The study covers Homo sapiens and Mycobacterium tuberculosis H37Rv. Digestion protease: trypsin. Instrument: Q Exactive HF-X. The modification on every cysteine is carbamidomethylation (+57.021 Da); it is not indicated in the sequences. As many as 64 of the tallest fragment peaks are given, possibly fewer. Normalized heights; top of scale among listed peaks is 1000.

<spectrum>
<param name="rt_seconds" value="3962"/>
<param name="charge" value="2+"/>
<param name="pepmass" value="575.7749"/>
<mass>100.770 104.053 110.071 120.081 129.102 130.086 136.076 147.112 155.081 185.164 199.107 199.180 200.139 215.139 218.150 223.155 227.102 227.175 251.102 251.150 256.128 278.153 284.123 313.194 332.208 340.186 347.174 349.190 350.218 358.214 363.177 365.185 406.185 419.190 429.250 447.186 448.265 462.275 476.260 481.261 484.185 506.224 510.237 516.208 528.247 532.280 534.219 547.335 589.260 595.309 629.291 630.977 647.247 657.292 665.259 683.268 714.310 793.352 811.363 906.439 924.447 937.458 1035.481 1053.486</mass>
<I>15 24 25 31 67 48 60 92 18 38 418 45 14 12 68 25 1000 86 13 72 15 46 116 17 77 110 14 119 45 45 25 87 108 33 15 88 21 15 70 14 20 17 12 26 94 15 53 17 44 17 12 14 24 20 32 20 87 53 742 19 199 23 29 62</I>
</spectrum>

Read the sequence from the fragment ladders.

The precursor is at m/z 575.7749, its charge is 2+, and its neutral mass is 1149.535 Da.

y ions, from the C-terminus, starting at water plus a proton (19.018):
y1 147.112: +128.094 = K
y2 278.153: +131.041 = M
y3 365.185: +87.032 = S
y4 528.247: +163.062 = Y
y5 657.292: +129.045 = E
y6 714.310: +57.018 = G
y7 811.363: +97.053 = P
y8 924.447: +113.084 = L/I
y9 1053.486: +129.039 = E
From the end of the y ladder to the whole peptide (MH+): 97.06 = P

Take a proton (1.007) as the start and read the b series from the N-terminus:
b2 227.102: +226.095 = a gap, perhaps E + P
b3 340.186: +113.084 = L/I

Matched peptide: PELPGEYSMK. Calculated mass: 1149.538 Da. Note that the steps do not separate L from I.

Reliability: almost certain
Ions assigned:
104.053  Imm-M
129.102  y1-H2O+
130.086  y1-NH3+
136.076  Imm-Y
147.112  y1+
155.081  PG internal
199.107  a2+
227.102  b2+
251.102  YS internal
278.153  y2+
284.123  PGE internal
340.186  b3+
347.174  y3-H2O+
365.185  y3+
406.185  y7++
447.186  PGEY internal
510.237  y4-H2O+
528.247  y4+
534.219  PGEYS internal
657.292  y5+
665.259  PGEYSM internal
714.310  y6+
793.352  y7-H2O+
811.363  y7+
906.439  y8-H2O+
924.447  y8+
1035.481  y9-H2O+
1053.486  y9+